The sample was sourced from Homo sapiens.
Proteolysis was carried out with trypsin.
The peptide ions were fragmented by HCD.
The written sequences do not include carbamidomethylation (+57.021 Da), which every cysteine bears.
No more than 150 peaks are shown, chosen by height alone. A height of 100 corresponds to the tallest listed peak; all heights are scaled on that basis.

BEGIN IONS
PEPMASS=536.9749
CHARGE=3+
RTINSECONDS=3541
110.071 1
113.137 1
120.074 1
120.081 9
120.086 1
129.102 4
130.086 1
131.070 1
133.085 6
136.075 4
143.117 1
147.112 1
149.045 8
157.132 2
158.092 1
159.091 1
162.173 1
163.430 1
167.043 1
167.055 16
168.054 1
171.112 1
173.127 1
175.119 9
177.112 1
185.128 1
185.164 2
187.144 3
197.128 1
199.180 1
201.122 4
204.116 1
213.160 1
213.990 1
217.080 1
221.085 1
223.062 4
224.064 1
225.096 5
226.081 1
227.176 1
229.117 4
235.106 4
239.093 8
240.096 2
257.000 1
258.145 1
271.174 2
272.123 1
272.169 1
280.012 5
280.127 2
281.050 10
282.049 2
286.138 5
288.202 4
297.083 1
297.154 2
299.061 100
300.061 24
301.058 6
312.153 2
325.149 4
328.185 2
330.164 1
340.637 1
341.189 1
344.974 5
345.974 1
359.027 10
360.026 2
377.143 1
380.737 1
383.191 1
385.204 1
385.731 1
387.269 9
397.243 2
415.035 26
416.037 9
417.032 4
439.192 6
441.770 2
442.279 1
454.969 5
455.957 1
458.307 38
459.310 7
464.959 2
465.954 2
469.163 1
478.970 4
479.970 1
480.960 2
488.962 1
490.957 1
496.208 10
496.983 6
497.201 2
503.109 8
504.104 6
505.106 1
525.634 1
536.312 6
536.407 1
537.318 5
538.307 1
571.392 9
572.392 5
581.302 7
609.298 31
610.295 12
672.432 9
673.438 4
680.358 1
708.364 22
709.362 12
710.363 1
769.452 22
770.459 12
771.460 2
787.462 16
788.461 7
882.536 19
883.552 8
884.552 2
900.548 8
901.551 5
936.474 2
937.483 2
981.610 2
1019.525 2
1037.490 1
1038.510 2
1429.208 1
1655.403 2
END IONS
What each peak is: y1-NH3 at 158.092, y1 at 175.119, b2 at 226.081, y2-NH3 at 271.174, internal-VDG at 272.123, internal-DGL at 286.138, y2 at 288.202, a3 at 297.154, internal-LDT-H2O at 312.153, b3 at 325.149, internal-VLD at 328.185, internal-LDT at 330.164, internal-VDGL at 385.204, y3 at 387.269, y8-H2O++ at 441.770, y4 at 458.307, y4 13C at 459.310, b5 at 497.201, y5 at 571.392, y5 13C at 572.392, y6 at 672.432, y6 13C at 673.438, y7-H2O at 769.452, y7-H2O 13C at 770.459, y7-H2O 13C2 at 771.460, y7 at 787.462, y7 13C at 788.461, y8-H2O at 882.536, y8 at 900.548, y8 13C at 901.551, y9-H2O at 981.610, b10 at 1038.510
First choice: (-17.03)-QNVDGLVLDTLAVIR
Chance of being right: 90%
Modifications: cyclisation to pyroglutamate on the N-terminus
Calculated monoisotopic mass: 1607.8883 Da
Precursor mass error: +9.1 ppm
Explained intensity: 30%
Bonds covered: 11 of 14
Residues whose order the peaks leave open: Q1-N2, D4-G5, L6-V7